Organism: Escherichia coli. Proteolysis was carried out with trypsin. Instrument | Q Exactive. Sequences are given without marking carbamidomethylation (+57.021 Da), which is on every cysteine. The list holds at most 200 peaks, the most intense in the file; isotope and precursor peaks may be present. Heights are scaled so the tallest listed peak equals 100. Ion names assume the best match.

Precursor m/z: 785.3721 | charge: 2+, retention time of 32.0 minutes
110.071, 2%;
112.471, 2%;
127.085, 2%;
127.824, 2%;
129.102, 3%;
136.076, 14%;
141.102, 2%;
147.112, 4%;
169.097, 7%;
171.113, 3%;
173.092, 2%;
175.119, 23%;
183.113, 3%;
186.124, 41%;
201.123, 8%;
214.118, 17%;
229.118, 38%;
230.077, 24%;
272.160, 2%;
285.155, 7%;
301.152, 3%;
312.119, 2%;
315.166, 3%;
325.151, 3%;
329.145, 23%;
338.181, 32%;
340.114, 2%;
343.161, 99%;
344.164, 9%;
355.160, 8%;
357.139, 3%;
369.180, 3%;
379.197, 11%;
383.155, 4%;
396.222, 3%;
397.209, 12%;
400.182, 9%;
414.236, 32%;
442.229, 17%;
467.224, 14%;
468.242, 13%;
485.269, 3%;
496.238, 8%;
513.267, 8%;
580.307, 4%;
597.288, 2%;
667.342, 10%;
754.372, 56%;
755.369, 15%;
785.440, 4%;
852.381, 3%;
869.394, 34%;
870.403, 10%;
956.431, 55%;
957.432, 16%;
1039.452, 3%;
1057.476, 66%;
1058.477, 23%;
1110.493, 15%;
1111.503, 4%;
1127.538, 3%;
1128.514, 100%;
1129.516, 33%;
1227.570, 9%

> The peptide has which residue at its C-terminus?
R, that is, arginine.

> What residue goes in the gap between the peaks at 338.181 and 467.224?
Between the peaks lies a gap of 129.043, matching glutamate (E), for which the residue mass is 129.043.

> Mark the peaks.
136.076: imm(Y); 171.113: int. VA; 173.092: int. AT; 175.119: y1; 186.124: int. NV-CO; 201.123: a2; 214.118: int. NV; 229.118: b2; 230.077: int. DN; 272.160: int. VAT; 285.155: int. NVA; 315.166: a3; 325.151: b3-H2O; 329.145: int. DNV; 338.181: y2; 343.161: b3; 344.164: b3 M+1; 400.182: int. DNVA; 414.236: a4; 442.229: b4; 467.224: y3; 485.269: a5; 496.238: b5-NH3; 513.267: b5; 580.307: y4; 597.288: b6-NH3; 667.342: y5; 754.372: y6; 755.369: y6 M+1; 869.394: y7; 870.403: y7 M+1; 956.431: y8; 957.432: y8 M+1; 1057.476: y9; 1058.477: y9 M+1; 1128.514: y10; 1129.516: y10 M+1

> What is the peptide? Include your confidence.
LDNVATSN(+0.98)SSIEYR [99%]

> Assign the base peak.
Peak at m/z 1128.514, assigned y10: the last 10 residues (ATSNSSIEYR), charge 1+.